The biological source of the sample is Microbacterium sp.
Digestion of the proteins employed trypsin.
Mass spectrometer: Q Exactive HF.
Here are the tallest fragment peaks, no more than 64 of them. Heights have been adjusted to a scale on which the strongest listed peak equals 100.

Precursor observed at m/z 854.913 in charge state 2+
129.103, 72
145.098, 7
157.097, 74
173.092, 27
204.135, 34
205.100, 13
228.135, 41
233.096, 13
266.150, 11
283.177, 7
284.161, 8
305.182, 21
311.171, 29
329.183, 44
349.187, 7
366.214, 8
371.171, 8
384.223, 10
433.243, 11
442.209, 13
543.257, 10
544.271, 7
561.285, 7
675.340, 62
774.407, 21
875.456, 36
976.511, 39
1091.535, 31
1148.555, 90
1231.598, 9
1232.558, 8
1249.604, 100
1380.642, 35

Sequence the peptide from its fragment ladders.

The precursor has m/z 854.913 and charge 2+, which gives a neutral mass of 1707.811 Da.

Series: y; read from: C-terminus; start: water plus a proton (19.018):
y2 204.135: +185.117 = maybe G + K; order not shown
y3 305.182: +101.047 = T
y4 433.243: +128.061 = Q
y6 675.340: +242.097 = maybe N + Q; order not shown
y7 774.407: +99.067 = V
y8 875.456: +101.049 = T
y9 976.511: +101.055 = T
y10 1091.535: +115.024 = D
y11 1148.555: +57.020 = G
y12 1249.604: +101.049 = T
y13 1380.642: +131.038 = M
From the final y ion to the full peptide (MH+): 328.18 = a gap, left open

b series (read from the N-terminus; start 1.007, a proton):
b(n) 157.097: +156.090 = maybe R, or G + V; order not shown
b(n) 228.135: +71.038 = A
b(n) 329.183: +101.048 = T

Together the steps give [gap 156.090]ATMTGDTTV[gap 242.097]QT[gap 185.117], with each open stretch written as its mass.

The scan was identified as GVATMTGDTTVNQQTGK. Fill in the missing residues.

156.090 = GV (calculated 156.090)
242.097 = NQ (calculated 242.102)
185.117 = GK (calculated 185.116)
Calculated mass 1707.810 Da; observed 1707.811 Da.

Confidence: 99%
Fragment matches:
a2: 129.103
internal AT-CO: 145.098
b2: 157.097
internal AT: 173.092
y2: 204.135
internal TM-CO: 205.100
b3: 228.135
internal TM: 233.096
y3: 305.182
b4-H2O: 311.171
b4: 329.183
internal NQQ: 371.171
y4: 433.243
b5-H2O: 442.209
b6-H2O: 543.257
y5-NH3: 544.271
y6: 675.340
y7: 774.407
y8: 875.456
y9: 976.511
y10: 1091.535
y11: 1148.555
y12-H2O: 1231.598
y12: 1249.604
y13: 1380.642